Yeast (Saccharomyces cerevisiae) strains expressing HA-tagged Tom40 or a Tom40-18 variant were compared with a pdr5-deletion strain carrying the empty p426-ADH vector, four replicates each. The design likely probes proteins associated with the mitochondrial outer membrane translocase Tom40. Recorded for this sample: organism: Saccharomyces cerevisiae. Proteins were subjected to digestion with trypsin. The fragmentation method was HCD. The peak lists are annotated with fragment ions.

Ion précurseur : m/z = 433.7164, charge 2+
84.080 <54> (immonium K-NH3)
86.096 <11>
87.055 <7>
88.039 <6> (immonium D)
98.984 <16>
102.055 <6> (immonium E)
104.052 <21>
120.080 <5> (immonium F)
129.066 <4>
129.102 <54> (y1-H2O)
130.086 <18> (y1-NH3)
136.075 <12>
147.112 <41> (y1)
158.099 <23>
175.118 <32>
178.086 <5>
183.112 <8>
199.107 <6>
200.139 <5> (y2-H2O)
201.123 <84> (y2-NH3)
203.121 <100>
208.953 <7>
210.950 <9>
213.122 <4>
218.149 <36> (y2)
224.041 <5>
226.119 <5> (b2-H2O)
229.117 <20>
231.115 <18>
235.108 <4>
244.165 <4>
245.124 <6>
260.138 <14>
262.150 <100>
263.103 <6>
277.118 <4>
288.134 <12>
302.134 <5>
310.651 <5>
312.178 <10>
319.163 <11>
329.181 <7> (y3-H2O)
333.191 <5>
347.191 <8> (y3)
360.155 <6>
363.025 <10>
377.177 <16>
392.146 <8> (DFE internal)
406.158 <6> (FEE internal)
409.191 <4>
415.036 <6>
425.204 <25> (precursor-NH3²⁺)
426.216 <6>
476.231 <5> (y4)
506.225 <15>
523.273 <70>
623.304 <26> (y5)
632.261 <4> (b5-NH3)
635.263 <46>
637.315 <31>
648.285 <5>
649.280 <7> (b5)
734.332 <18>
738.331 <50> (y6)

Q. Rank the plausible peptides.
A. KDFEEAK (0.99)

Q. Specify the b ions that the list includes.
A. b5.

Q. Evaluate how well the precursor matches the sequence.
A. Calc. m/z 433.7164, error +0.1 ppm.